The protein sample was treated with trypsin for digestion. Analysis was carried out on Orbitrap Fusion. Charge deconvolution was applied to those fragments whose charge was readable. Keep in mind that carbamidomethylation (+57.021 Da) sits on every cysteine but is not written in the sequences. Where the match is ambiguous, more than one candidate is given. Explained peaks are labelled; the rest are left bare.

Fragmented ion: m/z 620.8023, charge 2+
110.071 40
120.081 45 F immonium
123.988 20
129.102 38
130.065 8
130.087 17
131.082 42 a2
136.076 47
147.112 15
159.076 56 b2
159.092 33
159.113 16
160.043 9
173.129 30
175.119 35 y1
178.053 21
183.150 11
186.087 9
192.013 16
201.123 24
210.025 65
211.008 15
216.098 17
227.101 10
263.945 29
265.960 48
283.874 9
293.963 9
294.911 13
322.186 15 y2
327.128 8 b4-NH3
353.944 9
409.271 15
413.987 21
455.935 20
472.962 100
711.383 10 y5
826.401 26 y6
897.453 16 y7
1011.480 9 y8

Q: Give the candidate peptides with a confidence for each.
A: SAANADFELFR, 0.99

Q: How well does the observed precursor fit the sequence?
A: The mass error is +1.3 ppm, as the calculated m/z is 620.8015.